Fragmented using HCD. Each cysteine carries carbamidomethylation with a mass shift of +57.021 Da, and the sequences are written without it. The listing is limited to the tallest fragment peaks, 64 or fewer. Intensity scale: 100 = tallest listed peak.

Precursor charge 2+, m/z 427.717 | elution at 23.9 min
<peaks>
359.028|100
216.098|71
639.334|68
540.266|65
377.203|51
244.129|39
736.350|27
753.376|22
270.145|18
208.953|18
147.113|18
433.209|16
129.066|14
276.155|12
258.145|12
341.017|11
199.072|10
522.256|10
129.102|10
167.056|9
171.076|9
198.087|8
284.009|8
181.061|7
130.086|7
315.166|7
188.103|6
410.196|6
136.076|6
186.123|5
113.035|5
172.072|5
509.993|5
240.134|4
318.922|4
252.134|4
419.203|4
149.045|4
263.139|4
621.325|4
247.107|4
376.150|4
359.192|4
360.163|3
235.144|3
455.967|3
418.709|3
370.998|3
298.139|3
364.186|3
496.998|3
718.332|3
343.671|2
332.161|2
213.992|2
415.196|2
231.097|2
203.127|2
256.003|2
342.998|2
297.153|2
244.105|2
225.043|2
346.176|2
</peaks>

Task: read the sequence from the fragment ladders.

The precursor, m/z 427.717 with charge state 2+, has neutral mass 853.419 Da.

y series, reading in from the C-terminus, initial value water plus a proton (19.018):
y1 147.113: +128.095 = K
y2 276.155: +129.042 = E
y3 377.203: +101.048 = T
y4 540.266: +163.063 = Y
y5 639.334: +99.068 = V
y6 753.376: +114.042 = N
Step from the last y ion to MH+: 101.05 = T

Reading from the N-terminal end, the b series starts at a proton (1.007):
b2 216.098: +215.091 = a gap (could be N + T, or Q + S, in either order)
b3 315.166: +99.068 = V

The peptide TNVYTEK is the match, with a theoretical mass of 853.418 Da.

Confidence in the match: 99%
Fragment annotation: 216.098 b(2) | 639.334 y(5) | 540.266 y(4) | 377.203 y(3) | 736.350 y(6)-NH3 | 753.376 y(6) | 147.113 y(1) | 276.155 y(2) | 258.145 y(2)-H2O | 199.072 b(2)-NH3 | 522.256 y(4)-H2O | 129.102 y(1)-H2O | 198.087 b(2)-H2O | 130.086 y(1)-NH3 | 315.166 b(3) | 188.103 a(2) | 136.076 imm. Y | 419.203 precursor-NH3++ | 263.139 internal-VY | 621.325 y(5)-H2O | 359.192 y(3)-H2O | 235.144 internal-VY-CO | 418.709 precursor-H2O++ | 298.139 b(3)-NH3 | 364.186 internal-VYT | 231.097 internal-TE | 297.153 b(3)-H2O | 346.176 internal-VYT-H2O